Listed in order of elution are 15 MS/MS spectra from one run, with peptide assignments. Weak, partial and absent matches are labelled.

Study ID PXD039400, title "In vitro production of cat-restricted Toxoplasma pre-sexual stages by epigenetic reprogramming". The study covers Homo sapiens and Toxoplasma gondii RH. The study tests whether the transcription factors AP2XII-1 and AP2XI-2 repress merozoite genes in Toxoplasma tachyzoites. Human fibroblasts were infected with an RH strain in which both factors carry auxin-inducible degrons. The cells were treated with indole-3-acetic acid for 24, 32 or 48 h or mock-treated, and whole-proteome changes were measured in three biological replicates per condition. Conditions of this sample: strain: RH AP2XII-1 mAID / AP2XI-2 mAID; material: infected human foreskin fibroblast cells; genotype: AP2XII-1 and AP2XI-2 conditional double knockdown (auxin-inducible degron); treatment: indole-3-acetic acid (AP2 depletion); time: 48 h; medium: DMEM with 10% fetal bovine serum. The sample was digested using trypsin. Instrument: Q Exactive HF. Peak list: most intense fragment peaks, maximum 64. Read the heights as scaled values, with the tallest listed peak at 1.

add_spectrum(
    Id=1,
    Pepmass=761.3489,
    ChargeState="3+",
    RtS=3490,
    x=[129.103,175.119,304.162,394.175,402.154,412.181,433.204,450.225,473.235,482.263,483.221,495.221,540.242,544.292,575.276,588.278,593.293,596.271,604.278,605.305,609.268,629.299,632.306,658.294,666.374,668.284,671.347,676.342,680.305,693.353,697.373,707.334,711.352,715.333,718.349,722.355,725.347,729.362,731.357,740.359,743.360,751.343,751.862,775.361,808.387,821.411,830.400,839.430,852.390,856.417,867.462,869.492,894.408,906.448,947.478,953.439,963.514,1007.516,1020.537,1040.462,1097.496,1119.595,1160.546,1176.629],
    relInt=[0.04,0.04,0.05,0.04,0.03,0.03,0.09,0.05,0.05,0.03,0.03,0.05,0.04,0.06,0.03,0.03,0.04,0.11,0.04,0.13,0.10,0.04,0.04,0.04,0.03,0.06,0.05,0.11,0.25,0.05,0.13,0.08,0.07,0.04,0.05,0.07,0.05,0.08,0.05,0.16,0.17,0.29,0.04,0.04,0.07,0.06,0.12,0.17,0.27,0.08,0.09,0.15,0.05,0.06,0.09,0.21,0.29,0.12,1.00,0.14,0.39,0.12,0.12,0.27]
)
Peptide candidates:
  TDKTFFVGC(+57.02)QGSTTAANTSC(+57.02)K picked at isotope +1, probability 99%
Monoisotopic mass: 2280.0151 Da
Organism: Toxoplasma gondii
Stretches of unproven order: T1-F5, G8-Q10, S19-K21
Fragment matches:
129.10,y1-H2O
394.18,y3
495.22,y4
540.24,y11-H2O^2+
575.28,b5-H2O
593.29,b5
604.28,y12-H2O^2+
609.27,y5
680.31,y6
715.33,b13^2+
722.36,b6-H2O
740.36,b6
751.34,y7
821.41,b7-H2O
839.43,b7
852.39,y8
953.44,y9
1040.46,y10
1097.50,y11

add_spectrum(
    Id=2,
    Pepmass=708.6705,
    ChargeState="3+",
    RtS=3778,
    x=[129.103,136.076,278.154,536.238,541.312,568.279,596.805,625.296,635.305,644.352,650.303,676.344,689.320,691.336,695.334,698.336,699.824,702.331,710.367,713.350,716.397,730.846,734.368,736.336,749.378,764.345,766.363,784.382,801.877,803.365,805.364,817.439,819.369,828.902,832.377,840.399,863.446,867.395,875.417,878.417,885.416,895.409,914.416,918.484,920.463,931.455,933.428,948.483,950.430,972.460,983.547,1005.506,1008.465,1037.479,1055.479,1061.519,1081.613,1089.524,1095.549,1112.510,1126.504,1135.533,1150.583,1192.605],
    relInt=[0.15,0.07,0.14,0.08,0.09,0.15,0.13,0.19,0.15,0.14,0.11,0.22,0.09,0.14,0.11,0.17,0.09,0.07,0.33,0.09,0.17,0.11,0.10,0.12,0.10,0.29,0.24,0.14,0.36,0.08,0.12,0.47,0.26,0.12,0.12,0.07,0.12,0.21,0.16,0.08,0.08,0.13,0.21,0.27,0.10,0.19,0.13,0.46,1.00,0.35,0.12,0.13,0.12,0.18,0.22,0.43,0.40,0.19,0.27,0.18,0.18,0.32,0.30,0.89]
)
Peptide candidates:
  QSSAFAAAGLERDPNNTDMK picked at isotope +1, probability 90%
Monoisotopic mass: 2121.9749 Da
Stretches of unproven order: Q1-A4, A8-D13, P14-D18, M19-K20
Fragment matches:
129.10,y1-H2O
278.15,y2
702.33,p-H2O^3+
730.85,y13^2+
766.36,y14^2+
801.88,y15^2+
819.37,y7
875.42,y16^2+
914.42,b18-H2O^2+

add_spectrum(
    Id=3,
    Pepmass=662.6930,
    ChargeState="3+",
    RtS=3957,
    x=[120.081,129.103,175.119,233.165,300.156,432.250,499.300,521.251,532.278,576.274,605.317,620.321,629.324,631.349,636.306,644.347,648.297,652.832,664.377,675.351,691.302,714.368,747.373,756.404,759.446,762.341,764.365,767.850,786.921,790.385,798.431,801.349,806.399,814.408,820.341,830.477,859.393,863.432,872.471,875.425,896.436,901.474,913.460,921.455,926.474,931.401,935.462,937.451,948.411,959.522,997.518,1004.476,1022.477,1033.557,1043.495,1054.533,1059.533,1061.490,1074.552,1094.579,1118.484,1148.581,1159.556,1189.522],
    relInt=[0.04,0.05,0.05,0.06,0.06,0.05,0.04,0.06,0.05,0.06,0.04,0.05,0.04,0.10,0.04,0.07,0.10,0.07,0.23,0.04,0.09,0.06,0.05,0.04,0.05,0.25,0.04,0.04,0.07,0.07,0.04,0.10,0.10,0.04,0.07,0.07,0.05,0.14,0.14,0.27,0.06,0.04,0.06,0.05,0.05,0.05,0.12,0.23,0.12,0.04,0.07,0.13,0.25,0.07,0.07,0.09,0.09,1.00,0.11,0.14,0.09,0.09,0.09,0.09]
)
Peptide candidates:
  IADLKQEIDEAKVEQQK picked at isotope +1, probability 90%
Monoisotopic mass: 1984.0477 Da
Stretches of unproven order: I1-D3, K5-E7, E14-K17
Fragment matches:
129.10,y1-H2O
300.16,b3
532.28,y4
605.32,b11-NH3^2+
631.35,y5
714.37,y12-NH3^2+
759.45,y6
786.92,y13^2+
798.43,b7
830.48,y7
959.52,y8
1074.55,y9

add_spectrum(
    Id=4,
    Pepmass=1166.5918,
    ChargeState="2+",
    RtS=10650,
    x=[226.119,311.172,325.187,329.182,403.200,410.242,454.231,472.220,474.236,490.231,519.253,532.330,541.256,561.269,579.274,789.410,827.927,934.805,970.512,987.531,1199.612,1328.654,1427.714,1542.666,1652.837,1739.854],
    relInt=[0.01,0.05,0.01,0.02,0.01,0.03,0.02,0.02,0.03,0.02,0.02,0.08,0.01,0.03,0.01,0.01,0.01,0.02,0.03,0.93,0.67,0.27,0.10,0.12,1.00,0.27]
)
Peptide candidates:
  AAVSVYSPQVEPDPTAADIMLR picked at isotope +2, probability 90%
Monoisotopic mass: 2329.1624 Da
Organism: Toxoplasma gondii
Stretches of unproven order: A1-S4, V5-Y6, P8-Q9, P12-D13, P14-D18, I19-R22
Fragment matches:
226.12,internal-PQ
311.17,b4-H2O
325.19,internal-PQV
329.18,b4
410.24,b5-H2O
454.23,internal-PQVE
532.33,y4
970.51,y9-NH3
987.53,y9
1199.61,y11
1328.65,y12
1427.71,y13
1652.84,y15
1739.85,y16

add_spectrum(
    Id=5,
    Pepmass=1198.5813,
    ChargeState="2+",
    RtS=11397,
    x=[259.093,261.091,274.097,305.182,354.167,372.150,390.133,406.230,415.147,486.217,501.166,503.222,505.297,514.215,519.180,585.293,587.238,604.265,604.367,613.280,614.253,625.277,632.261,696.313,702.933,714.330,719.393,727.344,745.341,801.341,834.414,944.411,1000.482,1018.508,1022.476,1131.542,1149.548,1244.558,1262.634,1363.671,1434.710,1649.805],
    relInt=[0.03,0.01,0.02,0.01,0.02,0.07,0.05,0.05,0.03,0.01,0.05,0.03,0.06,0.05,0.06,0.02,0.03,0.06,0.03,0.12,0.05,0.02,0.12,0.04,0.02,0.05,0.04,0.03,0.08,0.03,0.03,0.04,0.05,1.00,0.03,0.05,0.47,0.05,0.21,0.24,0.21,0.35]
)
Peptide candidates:
  EMEELISQATLMPSDDVVTSAK picked at isotope +2, probability 99%
Monoisotopic mass: 2393.1342 Da
Organism: Toxoplasma gondii
Stretches of unproven order: E1-M2, S7-Q8, P13-S14, S20-K22
Fragment matches:
259.09,internal-EE
261.09,b2
305.18,y3
390.13,b3
406.23,y4
415.15,internal-PSDD
501.17,b4-H2O
505.30,y5
514.22,internal-PSDDV
519.18,b4
604.27,a5
604.37,y6
613.28,internal-PSDDVV
614.25,b5-H2O
632.26,b5
719.39,y7
745.34,b6
834.41,y8
1000.48,y10-H2O
1018.51,y10
1131.54,y11-H2O
1149.55,y11
1262.63,y12
1363.67,y13
1434.71,y14
1649.81,y16

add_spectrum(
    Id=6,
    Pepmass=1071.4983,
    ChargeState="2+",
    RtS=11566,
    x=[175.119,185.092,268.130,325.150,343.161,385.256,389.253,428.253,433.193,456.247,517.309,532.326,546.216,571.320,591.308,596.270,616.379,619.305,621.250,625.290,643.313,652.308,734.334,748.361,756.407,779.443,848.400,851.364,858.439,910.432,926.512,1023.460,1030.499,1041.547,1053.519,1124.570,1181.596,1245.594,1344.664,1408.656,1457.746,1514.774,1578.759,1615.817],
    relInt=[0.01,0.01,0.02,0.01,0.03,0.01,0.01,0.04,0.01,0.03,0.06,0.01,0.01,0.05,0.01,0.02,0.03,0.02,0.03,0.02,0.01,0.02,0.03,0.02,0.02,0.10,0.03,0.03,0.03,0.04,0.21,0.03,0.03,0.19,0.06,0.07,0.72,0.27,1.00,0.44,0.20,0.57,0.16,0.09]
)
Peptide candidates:
  YDPSTGIYGM(+15.99)DFYVQLTR, probability 99%
Monoisotopic mass: 2140.9776 Da
Organism: Toxoplasma gondii
Stretches of unproven order: Y1-T5, G9-M10, L16-T17
Fragment matches:
175.12,y1
343.16,internal-PSTG
389.25,y3
456.25,internal-PSTGI
517.31,y4
546.22,b5-H2O
616.38,y5
619.31,internal-PSTGIY
621.25,b6
734.33,b7
779.44,y6
926.51,y7
1041.55,y8
1124.57,y9-CH4SO
1181.60,y10-CH4SO
1245.59,y10
1344.66,y11-CH4SO
1408.66,y11
1457.75,y12-CH4SO
1514.77,y13-CH4SO
1578.76,y13
1615.82,y14-CH4SO

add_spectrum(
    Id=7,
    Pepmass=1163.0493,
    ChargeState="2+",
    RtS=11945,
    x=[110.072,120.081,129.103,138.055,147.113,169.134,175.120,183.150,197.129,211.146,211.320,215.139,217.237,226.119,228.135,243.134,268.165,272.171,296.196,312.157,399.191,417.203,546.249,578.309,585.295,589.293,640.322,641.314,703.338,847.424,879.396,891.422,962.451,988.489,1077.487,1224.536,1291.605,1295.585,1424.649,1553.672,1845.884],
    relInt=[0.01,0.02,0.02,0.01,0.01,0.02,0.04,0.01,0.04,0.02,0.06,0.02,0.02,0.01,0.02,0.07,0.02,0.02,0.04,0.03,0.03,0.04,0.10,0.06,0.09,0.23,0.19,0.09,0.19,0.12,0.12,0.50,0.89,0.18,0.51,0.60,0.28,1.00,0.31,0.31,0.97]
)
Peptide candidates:
  IEITDSLQ(+0.98)EAFDASTNPSTER, probability 75%
  IEITDSLQEAFDASTNPSTER picked at isotope +1, probability 15%
Organism: Toxoplasma gondii
Fragment matches for the first candidate:
120.08,Imm-F
175.12,y1
215.14,a2
243.13,b2
589.29,y5
641.31,b6-H2O
703.34,y6
891.42,y8
962.45,y9
1077.49,y10
1224.54,y11
1295.59,y12
1424.65,y13
1553.67,y14

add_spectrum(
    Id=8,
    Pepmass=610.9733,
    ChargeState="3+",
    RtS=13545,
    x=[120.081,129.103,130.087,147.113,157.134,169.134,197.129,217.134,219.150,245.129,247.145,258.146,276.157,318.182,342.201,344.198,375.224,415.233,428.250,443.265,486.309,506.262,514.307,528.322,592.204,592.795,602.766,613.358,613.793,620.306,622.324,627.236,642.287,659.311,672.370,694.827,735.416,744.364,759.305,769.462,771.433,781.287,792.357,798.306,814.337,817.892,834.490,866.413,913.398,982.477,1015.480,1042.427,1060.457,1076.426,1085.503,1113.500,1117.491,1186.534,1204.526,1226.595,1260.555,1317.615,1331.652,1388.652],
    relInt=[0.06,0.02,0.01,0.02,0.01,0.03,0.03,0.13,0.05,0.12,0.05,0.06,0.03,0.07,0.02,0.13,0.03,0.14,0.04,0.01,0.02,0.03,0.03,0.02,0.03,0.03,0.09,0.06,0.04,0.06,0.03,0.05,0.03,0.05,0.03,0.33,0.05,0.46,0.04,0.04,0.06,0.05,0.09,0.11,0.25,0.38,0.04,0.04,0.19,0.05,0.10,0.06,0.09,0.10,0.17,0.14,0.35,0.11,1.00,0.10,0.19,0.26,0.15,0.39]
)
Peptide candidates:
  VPFVAISGFVGDNMVEK with a sodium ion in place of a proton (+21.982 Da); the site is not settled, probability 90%
Organism: Toxoplasma gondii
Fragment matches:
120.08,Imm-F
129.10,y1-H2O
130.09,y1-NH3
147.11,y1
169.13,a2
197.13,b2
217.13,internal-PF-CO
219.15,internal-FV-CO
245.13,internal-PF
247.15,internal-FV
258.15,y2-H2O
276.16,y2
318.18,internal-FVA
344.20,b3
375.22,y3
415.23,internal-PFVA
443.27,b4
486.31,a5
506.26,y4
514.31,b5
602.77,y11^2+
620.31,y5
659.31,y12^2+
694.83,y13^2+
744.36,y14^2+
771.43,b8
814.34,y7
817.89,y15^2+
866.41,y16^2+
913.40,y8
1060.46,y9
1117.49,y10
1186.53,y11-H2O
1204.53,y11
1317.62,y12
1388.65,y13

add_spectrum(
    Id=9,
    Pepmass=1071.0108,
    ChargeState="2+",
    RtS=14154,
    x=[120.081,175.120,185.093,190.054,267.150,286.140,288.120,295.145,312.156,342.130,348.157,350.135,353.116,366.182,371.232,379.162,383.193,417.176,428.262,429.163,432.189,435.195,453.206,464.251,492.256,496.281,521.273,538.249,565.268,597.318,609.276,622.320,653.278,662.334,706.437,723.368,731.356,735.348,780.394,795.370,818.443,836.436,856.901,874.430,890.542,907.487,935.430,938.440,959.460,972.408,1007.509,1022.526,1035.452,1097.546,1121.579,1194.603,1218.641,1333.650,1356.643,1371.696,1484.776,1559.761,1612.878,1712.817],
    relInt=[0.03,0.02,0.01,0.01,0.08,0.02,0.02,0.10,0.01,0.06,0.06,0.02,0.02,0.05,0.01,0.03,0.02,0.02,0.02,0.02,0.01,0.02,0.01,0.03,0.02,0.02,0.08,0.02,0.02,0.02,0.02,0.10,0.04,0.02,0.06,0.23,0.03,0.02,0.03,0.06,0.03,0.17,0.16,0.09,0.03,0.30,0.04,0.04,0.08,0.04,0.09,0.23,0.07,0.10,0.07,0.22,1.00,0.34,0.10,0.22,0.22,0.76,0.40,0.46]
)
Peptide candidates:
  FFAESPEDPVDALTTGVW(+31.99)K, probability 90%
Monoisotopic mass: 2140.0001 Da
Organism: Toxoplasma gondii
Stretches of unproven order: E4-S5, P6-D8, A12-L13, V17-K19
Fragment matches:
120.08,Imm-F
185.09,internal-SP
267.15,a2
286.14,internal-VDA
288.12,internal-AES
295.15,b2
312.16,internal-DPV
342.13,internal-PED
348.16,y2-NH3
366.18,b3
383.19,internal-PVDA
429.16,internal-SPED
464.25,y3
496.28,internal-PVDAL
521.27,y4
538.25,internal-PEDPV
622.32,y5
653.28,internal-PEDPVD
723.37,y6
818.44,y7-H2O
907.49,y8
1022.53,y9
1121.58,y10
1218.64,y11
1559.76,y14

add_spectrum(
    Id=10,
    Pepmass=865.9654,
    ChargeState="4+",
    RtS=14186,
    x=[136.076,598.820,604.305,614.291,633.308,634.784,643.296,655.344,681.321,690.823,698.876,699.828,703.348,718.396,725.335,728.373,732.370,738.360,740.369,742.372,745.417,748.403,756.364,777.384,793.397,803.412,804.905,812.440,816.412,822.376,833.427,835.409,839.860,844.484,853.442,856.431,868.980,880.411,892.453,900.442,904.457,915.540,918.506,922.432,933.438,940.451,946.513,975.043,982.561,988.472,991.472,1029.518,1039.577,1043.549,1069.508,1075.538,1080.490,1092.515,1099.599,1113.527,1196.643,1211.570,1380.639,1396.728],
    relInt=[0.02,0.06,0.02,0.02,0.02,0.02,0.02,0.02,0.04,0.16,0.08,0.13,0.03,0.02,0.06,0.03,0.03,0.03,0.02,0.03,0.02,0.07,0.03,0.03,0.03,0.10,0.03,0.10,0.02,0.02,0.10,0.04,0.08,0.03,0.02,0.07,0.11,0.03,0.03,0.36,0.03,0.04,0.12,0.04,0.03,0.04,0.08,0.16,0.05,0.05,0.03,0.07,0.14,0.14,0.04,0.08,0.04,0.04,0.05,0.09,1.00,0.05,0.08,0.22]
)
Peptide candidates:
  LLIGTHTSSGDDNSLLVLQVSLPAKPIEDEAAR picked at isotope +1, probability 90%
Monoisotopic mass: 3458.8257 Da
Organism: Toxoplasma gondii
Stretches of unproven order: L1-S14, S21-L22, P23-K25, P26-R33
Fragment matches:
598.82,y11^2+
690.82,b14-H2O^2+
698.88,y13^2+
699.83,b14^2+
748.40,y14^2+
756.36,b15^2+
812.44,y15^2+
853.44,b17-H2O^2+
868.98,y16^2+
900.44,y8
918.51,y17^2+
975.04,y18^2+
1196.64,y11
1380.64,b14-H2O
1396.73,y13

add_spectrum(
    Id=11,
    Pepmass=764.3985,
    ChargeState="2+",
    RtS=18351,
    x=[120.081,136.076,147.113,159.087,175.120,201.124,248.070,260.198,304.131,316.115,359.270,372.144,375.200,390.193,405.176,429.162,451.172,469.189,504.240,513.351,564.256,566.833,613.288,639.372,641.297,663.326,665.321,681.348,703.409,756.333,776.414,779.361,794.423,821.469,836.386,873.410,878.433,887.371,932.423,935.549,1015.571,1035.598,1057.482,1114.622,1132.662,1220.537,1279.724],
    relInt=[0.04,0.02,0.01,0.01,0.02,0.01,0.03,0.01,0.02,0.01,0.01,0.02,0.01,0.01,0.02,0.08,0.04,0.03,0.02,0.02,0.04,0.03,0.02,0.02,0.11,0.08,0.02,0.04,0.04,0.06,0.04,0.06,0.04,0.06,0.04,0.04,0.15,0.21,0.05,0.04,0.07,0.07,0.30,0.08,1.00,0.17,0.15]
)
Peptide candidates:
  SC(+57.02)FPTLC(+57.02)FLILR picked at isotope +1, probability 70%
  other, probability 30%
Fragment matches:
120.08,Imm-F
175.12,y1
248.07,b2
566.83,y9^2+
821.47,y6
1035.60,y8
1132.66,y9
1279.72,y10

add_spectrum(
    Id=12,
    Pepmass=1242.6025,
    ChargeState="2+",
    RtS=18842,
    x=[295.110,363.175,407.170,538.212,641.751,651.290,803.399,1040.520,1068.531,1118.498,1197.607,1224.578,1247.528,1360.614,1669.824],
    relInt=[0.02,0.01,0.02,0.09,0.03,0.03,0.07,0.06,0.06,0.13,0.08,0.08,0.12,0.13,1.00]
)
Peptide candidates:
  MYWGIYPVLLEAEDQANVESR picked at isotope +1, probability 90%
Monoisotopic mass: 2482.1839 Da
Stretches of unproven order: M1-Y2, W3-G4, P7-L9, A12-D14, Q15-R21
Fragment matches:
295.11,b2
407.17,internal-YWG
538.21,b4
651.29,b5
803.40,y7
1118.50,y10
1247.53,y11
1360.61,y12
1669.82,y15

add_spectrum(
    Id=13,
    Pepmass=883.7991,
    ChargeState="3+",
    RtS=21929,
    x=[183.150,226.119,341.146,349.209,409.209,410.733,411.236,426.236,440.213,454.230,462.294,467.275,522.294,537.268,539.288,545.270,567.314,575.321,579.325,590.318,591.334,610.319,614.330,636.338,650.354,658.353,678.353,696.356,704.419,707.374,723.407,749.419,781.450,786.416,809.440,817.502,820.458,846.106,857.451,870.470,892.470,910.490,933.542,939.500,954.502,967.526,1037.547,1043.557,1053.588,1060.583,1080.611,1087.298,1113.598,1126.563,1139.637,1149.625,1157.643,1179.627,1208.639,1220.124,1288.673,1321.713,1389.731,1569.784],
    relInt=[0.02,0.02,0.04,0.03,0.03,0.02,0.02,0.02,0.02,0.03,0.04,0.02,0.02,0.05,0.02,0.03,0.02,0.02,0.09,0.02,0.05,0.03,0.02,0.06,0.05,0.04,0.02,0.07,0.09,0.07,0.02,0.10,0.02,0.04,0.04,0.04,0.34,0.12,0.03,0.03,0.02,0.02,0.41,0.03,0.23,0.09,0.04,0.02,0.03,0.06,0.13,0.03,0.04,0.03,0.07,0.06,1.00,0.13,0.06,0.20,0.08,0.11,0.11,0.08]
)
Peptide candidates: unknown

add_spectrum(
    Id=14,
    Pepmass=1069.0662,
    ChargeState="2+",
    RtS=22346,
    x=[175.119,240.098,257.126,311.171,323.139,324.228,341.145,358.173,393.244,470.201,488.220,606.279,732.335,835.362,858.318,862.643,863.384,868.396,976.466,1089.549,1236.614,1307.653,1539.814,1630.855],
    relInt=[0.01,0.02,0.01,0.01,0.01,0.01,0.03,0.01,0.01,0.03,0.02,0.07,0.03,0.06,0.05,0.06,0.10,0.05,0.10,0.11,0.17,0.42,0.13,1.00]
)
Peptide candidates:
  QQTFPLLAFLLAADSSEQR picked at isotope +2, probability 99%
Monoisotopic mass: 2134.1059 Da
Organism: Toxoplasma gondii
Stretches of unproven order: P5-L7, A12-D14, S15-Q18
Fragment matches:
175.12,y1
240.10,b2-NH3
257.13,b2
324.23,internal-PLL
341.15,b3-NH3
358.17,b3
488.22,b4-NH3
606.28,y5
863.38,y8
976.47,y9
1089.55,y10
1236.61,y11
1307.65,y12
1630.86,y15

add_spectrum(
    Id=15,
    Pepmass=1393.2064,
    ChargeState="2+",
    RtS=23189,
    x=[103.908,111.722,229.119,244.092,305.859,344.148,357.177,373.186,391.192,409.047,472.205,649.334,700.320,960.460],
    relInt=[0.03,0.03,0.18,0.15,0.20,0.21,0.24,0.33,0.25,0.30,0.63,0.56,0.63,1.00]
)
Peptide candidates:
  GADLDIDIPFQYLTFILNDDDQLK picked at isotope +3, probability 60%
  other, probability 40%
Fragment matches:
229.12,internal-DL
244.09,b3
344.15,internal-DLD
357.18,b4
373.19,internal-PFQ
472.21,b5
649.33,internal-PFQYL
700.32,b7
960.46,y8